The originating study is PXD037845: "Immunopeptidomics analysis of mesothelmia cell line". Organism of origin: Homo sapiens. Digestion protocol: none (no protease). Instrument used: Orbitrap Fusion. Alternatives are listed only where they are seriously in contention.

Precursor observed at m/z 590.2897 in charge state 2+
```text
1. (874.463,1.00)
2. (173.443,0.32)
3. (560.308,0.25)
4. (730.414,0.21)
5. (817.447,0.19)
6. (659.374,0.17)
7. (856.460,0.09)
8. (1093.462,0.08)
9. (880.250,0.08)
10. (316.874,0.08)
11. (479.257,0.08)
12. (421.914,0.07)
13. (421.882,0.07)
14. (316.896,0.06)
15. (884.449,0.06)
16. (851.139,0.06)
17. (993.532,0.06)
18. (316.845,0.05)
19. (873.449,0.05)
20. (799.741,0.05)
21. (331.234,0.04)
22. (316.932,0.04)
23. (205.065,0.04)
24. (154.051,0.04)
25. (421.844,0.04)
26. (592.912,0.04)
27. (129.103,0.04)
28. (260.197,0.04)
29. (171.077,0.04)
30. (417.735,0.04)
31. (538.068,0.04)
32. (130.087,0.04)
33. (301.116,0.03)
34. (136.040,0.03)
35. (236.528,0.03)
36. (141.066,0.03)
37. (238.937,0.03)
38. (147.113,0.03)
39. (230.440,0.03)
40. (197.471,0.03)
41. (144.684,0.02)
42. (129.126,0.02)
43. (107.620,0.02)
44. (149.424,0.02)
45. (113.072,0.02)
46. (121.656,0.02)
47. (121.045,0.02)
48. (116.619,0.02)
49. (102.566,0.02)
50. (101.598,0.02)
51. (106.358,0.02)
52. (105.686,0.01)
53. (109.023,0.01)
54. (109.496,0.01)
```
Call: ASM[Oxidation]GSAVNDALK
P(correct): 99%
Close rivals: nothing close
Error: +4.0 ppm | Protein match: Homeobox protein Meis2 (MEIS2, O14770) | Position in protein: 63-74 | Order not fixed by the main ion series: A1-M3, N8-D9
Fragment matches: 129.103 y1-H2O; 130.087 y1-NH3; 141.066 b2-H2O; 147.113 y1; 205.065 internal M[Oxidation]G; 260.197 y2; 301.116 internal NDA; 331.234 y3; 560.308 y5; 659.374 y6; 730.414 y7; 817.447 y8; 856.460 y9-H2O; 874.463 y9